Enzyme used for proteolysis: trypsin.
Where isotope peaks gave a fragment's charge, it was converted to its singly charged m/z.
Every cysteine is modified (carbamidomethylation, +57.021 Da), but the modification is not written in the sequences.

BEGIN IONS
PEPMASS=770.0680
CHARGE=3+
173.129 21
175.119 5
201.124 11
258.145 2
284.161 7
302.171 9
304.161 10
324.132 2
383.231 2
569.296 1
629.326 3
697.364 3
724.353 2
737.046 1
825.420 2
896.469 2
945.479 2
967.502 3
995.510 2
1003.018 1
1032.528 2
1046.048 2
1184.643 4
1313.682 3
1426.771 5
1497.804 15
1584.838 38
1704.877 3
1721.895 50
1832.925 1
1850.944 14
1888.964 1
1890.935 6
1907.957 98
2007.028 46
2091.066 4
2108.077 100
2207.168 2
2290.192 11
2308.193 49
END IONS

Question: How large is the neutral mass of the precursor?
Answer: 2307.182 Da, which is the difference m/z − 1.00728 multiplied by 3.

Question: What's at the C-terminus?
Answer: That is arginine (R).

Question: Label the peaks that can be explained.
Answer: 175.119 (y1+), 304.161 (y2+), 629.326 (y5+), 1184.643 (y11+), 1313.682 (y12+), 1426.771 (y13+), 1497.804 (y14+), 1584.838 (y15+), 1721.895 (y16+), 1850.944 (y17+), 1907.957 (y18+), 2007.028 (y19+), 2108.077 (y20+), 201.124 (b2+), 302.171 (b3+), 995.510 (b10+), 1003.018 (b20++), 825.420 (y7-NH3+), 967.502 (y9-NH3+), 1704.877 (y16-NH3+), 1832.925 (y17-H2O+), 1890.935 (y18-NH3+), 945.479 (y18-H2O++), 2091.066 (y20-NH3+), 284.161 (b3-H2O+), 383.231 (b4-H2O+), 569.296 (b6-H2O+), 173.129 (a2+), 2308.193 (prec+), 258.145 (int TVG), 324.132 (int GEH)

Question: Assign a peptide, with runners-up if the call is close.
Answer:
* TVTVGEHSALESLAAGRPVEER [secure, 99%]